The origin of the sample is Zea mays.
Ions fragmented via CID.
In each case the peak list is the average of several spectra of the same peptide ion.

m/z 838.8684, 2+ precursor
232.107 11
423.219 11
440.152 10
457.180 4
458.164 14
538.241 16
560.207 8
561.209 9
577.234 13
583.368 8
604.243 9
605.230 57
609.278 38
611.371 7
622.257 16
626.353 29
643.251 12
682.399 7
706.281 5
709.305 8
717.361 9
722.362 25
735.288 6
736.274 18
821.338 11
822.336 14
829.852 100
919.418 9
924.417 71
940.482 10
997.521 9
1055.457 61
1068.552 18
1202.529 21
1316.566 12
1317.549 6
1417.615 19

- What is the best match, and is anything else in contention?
  QMTNFMSDIADEFK [0.99]

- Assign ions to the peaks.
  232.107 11 a(2)
423.219 11 y(3)
440.152 10 unassigned
457.180 4 b(4)-18
458.164 14 b(4)-17
538.241 16 y(4)
560.207 8 unassigned
561.209 9 unassigned
577.234 13 unassigned
583.368 8 unassigned
604.243 9 b(5)-18
605.230 57 b(5)-17
609.278 38 y(5)
611.371 7 unassigned
622.257 16 b(5)
626.353 29 unassigned
643.251 12 unassigned
682.399 7 unassigned
706.281 5 unassigned
709.305 8 y(12)(2+)
717.361 9 unassigned
722.362 25 y(6)
735.288 6 b(6)-18
736.274 18 b(6)-17
821.338 11 unassigned
822.336 14 unassigned
829.852 100 p-18(2+)
919.418 9 unassigned
924.417 71 y(8)
940.482 10 unassigned
997.521 9 unassigned
1055.457 61 y(9)
1068.552 18 unassigned
1202.529 21 y(10)
1316.566 12 y(11)
1317.549 6 y(11) isotope
1417.615 19 y(12)

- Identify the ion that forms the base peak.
  It is p-18(2+) at m/z 829.852: the whole peptide after loss of water.

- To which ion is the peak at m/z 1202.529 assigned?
  For m/z 1202.529, the assignment is y(10): the last 10 residues (FMSDIADEFK), charge 1+.

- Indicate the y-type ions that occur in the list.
  y3, y4, y5, y6, y8, y9, y10, y11 and y12.

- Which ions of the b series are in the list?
  b5.